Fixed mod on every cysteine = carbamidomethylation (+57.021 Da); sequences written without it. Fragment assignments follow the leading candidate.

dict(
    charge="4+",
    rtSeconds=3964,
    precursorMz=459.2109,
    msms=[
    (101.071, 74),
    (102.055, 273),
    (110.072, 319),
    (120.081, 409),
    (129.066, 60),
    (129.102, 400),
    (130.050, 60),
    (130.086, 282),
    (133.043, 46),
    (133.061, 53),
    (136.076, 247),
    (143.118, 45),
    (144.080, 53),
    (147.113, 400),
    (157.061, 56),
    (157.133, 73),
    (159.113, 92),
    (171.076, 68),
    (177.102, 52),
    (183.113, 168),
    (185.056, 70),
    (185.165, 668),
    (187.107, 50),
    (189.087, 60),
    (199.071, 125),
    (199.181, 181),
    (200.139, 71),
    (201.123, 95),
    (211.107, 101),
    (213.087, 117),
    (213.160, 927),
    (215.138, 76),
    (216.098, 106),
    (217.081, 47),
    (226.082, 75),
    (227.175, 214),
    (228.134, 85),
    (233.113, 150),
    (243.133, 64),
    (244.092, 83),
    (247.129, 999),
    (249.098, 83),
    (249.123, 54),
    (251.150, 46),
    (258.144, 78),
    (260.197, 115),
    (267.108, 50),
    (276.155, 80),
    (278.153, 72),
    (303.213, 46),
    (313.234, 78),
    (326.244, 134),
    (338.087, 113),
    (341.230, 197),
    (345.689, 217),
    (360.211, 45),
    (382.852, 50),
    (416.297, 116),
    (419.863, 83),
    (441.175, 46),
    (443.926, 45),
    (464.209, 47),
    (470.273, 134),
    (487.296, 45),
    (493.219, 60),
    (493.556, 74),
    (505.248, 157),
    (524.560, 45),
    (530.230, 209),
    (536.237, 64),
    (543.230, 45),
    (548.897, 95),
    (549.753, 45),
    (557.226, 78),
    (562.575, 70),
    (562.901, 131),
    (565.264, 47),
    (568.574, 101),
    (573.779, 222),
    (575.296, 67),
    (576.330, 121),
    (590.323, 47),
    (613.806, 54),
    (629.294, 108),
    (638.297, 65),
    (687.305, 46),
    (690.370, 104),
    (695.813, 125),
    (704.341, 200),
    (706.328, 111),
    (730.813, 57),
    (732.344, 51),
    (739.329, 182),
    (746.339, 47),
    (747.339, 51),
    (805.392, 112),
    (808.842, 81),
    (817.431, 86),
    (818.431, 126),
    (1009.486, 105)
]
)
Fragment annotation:
147.11  y1+
303.21  y2+
416.30  y3+
576.33  y4+
690.37  y5+
345.69  y5++
805.39  y6+
1009.49  y8+
505.25  y8++
573.78  y9++
382.85  y9+++
638.30  y10++
695.81  y11++
464.21  y11+++
739.33  y12++
493.22  y12+++
536.24  y13+++
228.13  b2+
129.10  y1-H2O+
130.09  y1-NH3+
565.26  y9-NH3++
629.29  y10-H2O++
687.31  y11-NH3++
730.81  y12-NH3++
211.11  b2-NH3+
200.14  a2+
102.06  imm(E)
110.07  imm(H)
120.08  imm(F)
133.04  imm(C(cam))
493.56  y12+++ 13C
Peptide candidates:
1. LNESDEHGFDNCLRK - 99%
Calculated monoisotopic mass: 1832.8112 Da; Precursor mass error: +1.8 ppm; Matched intensity: 35%; Backbone bonds with an ion: 12 of 14; Protein: Thioredoxin-like protein 1 (TXNL1, O43396); Position in protein: 138-152; Measured neutral mass: 1832.814 Da

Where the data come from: The sample derives from Homo sapiens. The sample: material: colorectal tissue, microdissected cells (FFPE); clinical group: adenoma. Ion dissociation was performed by HCD.